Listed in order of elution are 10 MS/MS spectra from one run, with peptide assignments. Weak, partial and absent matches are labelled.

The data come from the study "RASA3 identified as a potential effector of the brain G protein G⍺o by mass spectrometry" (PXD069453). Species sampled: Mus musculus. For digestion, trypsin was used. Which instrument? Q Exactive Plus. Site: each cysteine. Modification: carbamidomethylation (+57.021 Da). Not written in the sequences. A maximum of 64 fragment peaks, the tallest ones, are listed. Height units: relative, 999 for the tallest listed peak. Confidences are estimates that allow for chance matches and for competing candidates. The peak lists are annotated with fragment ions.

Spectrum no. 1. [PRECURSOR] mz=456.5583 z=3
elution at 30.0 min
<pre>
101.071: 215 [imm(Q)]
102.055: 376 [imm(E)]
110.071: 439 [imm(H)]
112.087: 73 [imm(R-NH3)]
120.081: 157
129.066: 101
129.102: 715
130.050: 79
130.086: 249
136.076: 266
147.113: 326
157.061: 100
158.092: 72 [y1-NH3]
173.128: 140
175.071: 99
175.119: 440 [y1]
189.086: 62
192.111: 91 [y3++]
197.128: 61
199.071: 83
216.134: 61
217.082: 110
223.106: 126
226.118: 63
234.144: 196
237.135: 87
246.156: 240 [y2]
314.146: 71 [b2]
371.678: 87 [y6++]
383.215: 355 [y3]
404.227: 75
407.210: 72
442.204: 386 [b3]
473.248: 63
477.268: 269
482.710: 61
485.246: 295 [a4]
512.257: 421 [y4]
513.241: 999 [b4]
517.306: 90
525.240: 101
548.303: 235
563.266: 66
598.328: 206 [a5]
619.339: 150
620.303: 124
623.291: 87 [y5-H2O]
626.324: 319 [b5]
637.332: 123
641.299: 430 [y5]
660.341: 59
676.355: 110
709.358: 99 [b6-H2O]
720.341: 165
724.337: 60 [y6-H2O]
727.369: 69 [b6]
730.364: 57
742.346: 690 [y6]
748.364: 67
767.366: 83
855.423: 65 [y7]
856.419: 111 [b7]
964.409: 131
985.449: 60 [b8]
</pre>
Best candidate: [+42.0106]-RDQALTEEHAR
Probability: 0.75

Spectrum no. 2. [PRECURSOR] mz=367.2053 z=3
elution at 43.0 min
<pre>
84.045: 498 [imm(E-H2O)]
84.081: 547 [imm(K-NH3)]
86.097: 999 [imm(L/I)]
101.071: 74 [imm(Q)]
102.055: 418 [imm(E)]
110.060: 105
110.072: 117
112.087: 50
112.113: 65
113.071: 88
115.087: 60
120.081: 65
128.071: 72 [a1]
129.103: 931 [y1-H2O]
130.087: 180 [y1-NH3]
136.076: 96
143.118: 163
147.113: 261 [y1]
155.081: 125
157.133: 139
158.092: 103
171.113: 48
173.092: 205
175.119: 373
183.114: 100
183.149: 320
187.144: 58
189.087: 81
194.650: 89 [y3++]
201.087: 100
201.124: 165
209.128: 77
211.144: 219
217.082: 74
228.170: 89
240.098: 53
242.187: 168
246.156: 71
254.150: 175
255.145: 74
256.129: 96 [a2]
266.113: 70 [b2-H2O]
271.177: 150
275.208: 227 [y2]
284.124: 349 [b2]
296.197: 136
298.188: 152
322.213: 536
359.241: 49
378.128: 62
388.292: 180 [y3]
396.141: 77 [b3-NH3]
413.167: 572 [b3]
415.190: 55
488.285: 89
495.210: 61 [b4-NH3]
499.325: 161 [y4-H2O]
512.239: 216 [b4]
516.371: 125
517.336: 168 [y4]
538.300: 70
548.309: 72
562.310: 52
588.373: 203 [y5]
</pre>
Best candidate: [+26.0157]-EQEVAELKK
Probability: 0.85

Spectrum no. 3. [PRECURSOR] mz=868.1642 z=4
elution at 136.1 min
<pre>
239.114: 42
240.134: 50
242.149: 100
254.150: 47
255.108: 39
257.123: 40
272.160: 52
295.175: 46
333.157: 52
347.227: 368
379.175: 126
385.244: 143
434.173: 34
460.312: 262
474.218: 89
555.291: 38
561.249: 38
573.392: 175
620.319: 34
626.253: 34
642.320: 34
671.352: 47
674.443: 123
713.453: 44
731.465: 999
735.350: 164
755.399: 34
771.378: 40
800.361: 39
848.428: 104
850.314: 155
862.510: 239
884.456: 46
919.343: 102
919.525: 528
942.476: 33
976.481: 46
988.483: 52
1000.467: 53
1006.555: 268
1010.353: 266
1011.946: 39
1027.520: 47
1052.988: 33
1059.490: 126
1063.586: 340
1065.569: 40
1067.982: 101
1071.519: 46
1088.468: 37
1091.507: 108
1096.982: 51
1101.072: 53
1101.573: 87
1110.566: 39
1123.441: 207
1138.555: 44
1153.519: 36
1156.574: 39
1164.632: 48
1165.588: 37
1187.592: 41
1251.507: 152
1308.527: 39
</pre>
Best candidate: unassigned

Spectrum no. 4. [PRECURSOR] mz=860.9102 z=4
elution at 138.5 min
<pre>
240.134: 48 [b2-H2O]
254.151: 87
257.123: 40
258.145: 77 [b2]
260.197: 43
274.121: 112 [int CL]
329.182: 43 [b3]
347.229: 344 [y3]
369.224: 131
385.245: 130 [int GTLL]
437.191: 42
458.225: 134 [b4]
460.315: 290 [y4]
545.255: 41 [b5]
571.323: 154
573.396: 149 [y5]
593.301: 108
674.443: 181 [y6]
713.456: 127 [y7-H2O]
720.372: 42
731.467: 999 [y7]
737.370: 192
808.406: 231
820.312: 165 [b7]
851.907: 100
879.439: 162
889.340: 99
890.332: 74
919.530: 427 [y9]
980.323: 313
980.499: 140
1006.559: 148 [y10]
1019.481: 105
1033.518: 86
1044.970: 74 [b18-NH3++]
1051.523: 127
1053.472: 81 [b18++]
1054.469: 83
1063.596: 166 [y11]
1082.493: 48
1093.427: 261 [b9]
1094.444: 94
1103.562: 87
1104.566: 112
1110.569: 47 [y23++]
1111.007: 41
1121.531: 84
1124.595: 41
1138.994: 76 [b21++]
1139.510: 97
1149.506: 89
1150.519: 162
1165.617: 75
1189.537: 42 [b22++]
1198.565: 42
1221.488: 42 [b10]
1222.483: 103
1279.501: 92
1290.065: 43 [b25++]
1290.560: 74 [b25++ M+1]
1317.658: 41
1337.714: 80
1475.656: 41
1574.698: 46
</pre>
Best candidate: KEAESCDCLQGFQ[+0.9840]LTHSLGGGTGSGMGTLLISK
Probability: 0.60
Next best: KEAESCDCLQ[+0.9840]GFQLTHSLGGGTGSGMGTLLISK (prob. 0.20)
Positional isomers that this scan does not fully resolve.

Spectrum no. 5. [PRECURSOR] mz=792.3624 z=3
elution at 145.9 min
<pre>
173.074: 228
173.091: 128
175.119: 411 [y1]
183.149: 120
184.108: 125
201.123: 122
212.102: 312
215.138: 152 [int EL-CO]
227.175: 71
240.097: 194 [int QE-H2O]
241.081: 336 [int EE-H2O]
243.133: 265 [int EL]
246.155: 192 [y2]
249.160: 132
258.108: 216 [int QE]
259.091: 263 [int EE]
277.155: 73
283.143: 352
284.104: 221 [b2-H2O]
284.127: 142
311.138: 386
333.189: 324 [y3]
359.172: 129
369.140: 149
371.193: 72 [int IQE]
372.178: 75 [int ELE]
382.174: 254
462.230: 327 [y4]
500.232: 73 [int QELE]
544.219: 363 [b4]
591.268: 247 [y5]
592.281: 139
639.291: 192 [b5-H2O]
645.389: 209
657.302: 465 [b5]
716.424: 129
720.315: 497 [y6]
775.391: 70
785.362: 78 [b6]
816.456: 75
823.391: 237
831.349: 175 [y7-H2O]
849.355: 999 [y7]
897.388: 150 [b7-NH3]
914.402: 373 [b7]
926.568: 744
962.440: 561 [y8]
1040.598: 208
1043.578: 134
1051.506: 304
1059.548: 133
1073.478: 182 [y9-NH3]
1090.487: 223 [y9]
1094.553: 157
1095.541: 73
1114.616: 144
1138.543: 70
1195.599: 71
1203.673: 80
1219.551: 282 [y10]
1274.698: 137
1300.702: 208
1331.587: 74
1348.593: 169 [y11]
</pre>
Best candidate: [+42.0106]-MQQNIQELEEQLEEEESAR
Probability: 0.75

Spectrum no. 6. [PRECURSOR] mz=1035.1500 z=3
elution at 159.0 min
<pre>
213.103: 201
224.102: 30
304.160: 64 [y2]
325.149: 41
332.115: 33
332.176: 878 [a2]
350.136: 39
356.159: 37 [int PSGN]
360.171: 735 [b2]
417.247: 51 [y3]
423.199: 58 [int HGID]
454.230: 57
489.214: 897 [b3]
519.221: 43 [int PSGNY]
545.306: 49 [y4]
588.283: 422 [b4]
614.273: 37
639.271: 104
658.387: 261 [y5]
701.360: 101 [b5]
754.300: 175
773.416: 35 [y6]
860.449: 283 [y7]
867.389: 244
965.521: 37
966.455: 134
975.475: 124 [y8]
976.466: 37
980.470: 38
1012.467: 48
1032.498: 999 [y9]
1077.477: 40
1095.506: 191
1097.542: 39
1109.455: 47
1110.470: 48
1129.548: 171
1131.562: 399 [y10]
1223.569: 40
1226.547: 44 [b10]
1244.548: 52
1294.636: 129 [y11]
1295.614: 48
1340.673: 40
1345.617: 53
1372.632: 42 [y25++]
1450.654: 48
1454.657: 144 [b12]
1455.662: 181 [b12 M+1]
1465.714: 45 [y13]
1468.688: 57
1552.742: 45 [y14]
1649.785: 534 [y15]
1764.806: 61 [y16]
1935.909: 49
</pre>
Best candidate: [+26.0157]-FWEVISDEHGIDPSGNYVGDSDLQLER
Probability: 0.90

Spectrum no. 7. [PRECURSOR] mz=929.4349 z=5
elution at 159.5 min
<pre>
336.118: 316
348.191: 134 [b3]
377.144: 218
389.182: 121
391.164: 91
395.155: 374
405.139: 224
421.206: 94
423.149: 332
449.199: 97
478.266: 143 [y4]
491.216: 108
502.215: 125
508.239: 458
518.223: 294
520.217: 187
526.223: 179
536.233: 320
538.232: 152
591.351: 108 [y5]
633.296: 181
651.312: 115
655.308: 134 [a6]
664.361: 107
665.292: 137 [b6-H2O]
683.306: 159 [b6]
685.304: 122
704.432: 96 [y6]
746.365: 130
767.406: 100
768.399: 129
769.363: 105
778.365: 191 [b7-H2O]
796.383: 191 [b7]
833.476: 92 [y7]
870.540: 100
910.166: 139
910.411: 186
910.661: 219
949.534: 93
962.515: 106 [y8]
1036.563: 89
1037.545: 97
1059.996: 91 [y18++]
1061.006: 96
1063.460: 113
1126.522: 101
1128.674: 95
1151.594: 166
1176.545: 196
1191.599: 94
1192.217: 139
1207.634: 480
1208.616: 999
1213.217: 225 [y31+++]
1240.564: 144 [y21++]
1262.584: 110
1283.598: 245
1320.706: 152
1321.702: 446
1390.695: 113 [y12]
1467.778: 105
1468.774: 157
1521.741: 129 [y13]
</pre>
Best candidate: FLSN[+0.9840]GYIPIPGQQDKDNFQETMEAM[+15.9949]HIMGFSHEEILSMLK
Probability: 0.55
Next best: FLSN[+0.9840]GYIPIPGQQDKDNFQETMEAMHIM[+15.9949]GFSHEEILSMLK (prob. 0.15); FLSN[+0.9840]GYIPIPGQQDKDNFQETM[+15.9949]EAMHIMGFSHEEILSMLK (prob. 0.10)
Positional isomers that this scan does not fully resolve.

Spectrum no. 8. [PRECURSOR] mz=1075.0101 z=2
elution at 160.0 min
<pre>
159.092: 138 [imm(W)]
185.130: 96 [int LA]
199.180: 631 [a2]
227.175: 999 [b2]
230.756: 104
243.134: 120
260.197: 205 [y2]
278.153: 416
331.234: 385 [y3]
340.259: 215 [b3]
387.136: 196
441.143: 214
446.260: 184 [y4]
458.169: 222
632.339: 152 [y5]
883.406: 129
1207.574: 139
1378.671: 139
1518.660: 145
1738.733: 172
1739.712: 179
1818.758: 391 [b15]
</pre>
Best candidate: LLLAGYDDFNCNVWDALK with a sodium ion in place of a proton (+21.982 Da); the site is not settled
Probability: 0.90

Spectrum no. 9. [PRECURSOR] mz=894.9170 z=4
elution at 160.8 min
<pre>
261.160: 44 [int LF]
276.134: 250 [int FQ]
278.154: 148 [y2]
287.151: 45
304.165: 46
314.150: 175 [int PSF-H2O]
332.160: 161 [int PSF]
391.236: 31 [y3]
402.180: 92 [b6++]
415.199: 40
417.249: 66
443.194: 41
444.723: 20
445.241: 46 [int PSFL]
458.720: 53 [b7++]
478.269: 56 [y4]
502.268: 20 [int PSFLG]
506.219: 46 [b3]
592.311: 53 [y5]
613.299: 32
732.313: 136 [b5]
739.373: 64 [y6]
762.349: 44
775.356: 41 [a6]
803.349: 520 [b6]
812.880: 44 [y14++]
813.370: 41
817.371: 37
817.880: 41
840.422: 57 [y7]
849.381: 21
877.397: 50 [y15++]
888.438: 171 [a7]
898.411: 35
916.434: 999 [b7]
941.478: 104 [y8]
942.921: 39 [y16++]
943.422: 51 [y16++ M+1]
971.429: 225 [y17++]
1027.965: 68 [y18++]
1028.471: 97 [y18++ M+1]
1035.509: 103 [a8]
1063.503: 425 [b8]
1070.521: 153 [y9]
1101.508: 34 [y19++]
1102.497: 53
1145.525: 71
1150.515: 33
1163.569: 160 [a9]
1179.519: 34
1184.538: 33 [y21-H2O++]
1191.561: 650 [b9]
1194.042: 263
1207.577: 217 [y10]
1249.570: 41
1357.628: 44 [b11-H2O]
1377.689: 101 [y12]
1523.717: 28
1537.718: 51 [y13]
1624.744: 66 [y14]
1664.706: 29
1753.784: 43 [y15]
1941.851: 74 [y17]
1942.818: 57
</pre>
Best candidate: [+42.0106]-FRCPEALFQPSFLGMESCGIHETTFNSIMK
Probability: 0.90

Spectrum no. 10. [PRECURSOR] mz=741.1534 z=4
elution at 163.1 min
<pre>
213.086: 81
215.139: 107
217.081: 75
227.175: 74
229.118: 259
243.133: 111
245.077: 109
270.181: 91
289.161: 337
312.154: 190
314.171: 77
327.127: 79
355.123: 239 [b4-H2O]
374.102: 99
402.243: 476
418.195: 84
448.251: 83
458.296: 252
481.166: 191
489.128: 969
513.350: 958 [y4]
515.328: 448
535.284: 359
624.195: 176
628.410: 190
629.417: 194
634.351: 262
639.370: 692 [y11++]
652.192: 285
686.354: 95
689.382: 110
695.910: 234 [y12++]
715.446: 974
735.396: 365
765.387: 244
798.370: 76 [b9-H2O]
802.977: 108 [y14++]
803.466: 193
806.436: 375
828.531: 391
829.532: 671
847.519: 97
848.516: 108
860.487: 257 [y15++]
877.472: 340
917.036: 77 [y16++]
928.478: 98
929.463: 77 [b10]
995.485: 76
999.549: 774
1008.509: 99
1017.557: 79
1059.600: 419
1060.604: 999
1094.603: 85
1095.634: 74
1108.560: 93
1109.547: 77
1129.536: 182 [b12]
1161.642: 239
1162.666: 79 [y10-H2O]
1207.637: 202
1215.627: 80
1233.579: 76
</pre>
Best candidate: EGN[+0.9840]ASGVSLLEALDTILPPTRPTDKPLR
Probability: 0.80